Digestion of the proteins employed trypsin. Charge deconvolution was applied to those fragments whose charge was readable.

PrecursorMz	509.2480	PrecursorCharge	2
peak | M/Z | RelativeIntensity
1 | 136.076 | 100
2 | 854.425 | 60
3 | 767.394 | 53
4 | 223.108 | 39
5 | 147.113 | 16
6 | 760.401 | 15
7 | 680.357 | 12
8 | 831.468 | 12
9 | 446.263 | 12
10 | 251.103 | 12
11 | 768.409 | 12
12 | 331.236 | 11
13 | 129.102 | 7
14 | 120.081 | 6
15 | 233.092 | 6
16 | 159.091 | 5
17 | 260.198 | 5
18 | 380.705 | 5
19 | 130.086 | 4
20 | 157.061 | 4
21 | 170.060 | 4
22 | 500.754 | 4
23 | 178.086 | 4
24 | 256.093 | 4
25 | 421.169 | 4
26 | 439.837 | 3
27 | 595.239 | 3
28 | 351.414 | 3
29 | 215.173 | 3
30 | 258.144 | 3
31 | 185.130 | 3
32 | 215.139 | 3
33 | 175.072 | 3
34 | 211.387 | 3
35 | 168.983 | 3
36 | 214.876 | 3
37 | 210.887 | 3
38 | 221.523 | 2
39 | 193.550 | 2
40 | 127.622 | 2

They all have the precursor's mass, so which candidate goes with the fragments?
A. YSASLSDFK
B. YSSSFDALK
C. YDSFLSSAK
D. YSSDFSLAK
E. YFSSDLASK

Candidate B, YSSSFDALK.

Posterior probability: 0.99
Explained peaks: imm(F) 120.081, y(1)-H2O 129.102, y(1)-NH3 130.086, imm(Y) 136.076, y(1) 147.113, int. SS-H2O 157.061, int. SS 175.072, int. AL 185.130, a(2) 223.108, b(2)-H2O 233.092, b(2) 251.103, y(2) 260.198, y(3) 331.236, int. SFDA 421.169, y(4) 446.263, y(6) 680.357, y(7) 767.394, y(8) 854.425